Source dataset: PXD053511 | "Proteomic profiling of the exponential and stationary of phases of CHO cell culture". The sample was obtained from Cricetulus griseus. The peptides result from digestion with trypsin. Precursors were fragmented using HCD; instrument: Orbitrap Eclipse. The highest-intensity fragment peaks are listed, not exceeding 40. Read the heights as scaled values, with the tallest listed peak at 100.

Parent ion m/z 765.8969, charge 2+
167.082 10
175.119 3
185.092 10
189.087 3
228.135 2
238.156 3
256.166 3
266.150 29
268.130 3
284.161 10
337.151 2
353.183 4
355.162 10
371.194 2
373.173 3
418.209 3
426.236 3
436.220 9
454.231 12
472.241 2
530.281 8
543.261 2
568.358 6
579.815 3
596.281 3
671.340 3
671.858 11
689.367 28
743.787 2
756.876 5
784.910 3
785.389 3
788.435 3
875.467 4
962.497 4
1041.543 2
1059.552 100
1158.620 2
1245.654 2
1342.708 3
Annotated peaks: y10 1059.552, int PSV-H2O 266.150, y6 689.367, b5-H2O 454.231, y13^2 671.858, int PS-H2O 167.082, int PSV 284.161, int PS 185.092, b4-H2O 355.162, y10^2 530.281, y9 962.497, y8 875.467, b2 189.087, b3-H2O 268.130, y11^2 579.815, b4 373.173, y13 1342.708, y7 788.435, y12 1245.654, int SVPS 371.194, int VQ 228.135, int PSMVQ 543.261, y10-H2O 1041.543, b5 472.241, y11 1158.620
Putative peptide: STPSVPSSVPSMVQK - 0.99
Modifications: none; Formula: C65H111N17O23S; Calculated monoisotopic mass: 1529.7759 Da; Mass error: +2.2 ppm; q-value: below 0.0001; Stretches of unproven order: S1-T2, P10-K15